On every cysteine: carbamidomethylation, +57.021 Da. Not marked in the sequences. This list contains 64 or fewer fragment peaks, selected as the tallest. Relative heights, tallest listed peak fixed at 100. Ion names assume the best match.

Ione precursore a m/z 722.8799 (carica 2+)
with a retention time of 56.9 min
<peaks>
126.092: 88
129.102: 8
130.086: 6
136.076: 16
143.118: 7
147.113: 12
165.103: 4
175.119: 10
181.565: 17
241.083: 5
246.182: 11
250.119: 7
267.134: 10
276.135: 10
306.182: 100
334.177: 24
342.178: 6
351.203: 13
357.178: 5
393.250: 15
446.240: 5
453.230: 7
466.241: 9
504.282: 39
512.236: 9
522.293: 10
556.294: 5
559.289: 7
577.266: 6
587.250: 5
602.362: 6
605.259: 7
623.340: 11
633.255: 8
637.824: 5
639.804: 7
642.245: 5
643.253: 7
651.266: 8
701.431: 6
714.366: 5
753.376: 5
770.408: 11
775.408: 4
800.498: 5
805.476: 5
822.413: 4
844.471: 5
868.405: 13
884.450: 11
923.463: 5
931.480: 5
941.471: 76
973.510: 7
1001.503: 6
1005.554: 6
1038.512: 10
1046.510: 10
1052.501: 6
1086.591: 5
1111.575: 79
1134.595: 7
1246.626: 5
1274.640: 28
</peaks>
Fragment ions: [(126.092, "immonium K(ac)-NH3"), (129.102, "y1-H2O"), (130.086, "y1-NH3"), (136.076, "immonium Y"), (143.118, "a1"), (147.113, "y1"), (246.182, "y2"), (306.182, "a2"), (334.177, "b2"), (342.178, "internal K(ac)GN"), (393.250, "y3"), (453.230, "b7-H2O++"), (504.282, "b3"), (522.293, "y4"), (556.294, "y9++"), (623.340, "y5"), (637.824, "y10++"), (714.366, "precursor-NH3++"), (753.376, "y6-NH3"), (770.408, "y6"), (822.413, "b6"), (884.450, "y7"), (923.463, "b7"), (941.471, "y8"), (1052.501, "b8"), (1111.575, "y9"), (1274.640, "y10")]
Call: K(ac)YK(ac)GNFTEFVK
Confidence: very likely
Other candidates: n/a
Mods: acetylation on K1 and acetylation on K3
Formula: C69H101N15O19
Calculated monoisotopic mass: 1443.7398 Da
Precursor error: +3.8 ppm
Matched intensity: 69%
Cleavages seen: 10 of 10
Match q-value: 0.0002
Order taken from the database: none

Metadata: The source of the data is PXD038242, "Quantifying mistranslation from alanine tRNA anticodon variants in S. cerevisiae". Sample species: Saccharomyces cerevisiae. Sample conditions: material: cells; medium: medium lacking leucine and uracil. Digestion protease: trypsin. Precursors were fragmented using HCD; instrument: Orbitrap Eclipse.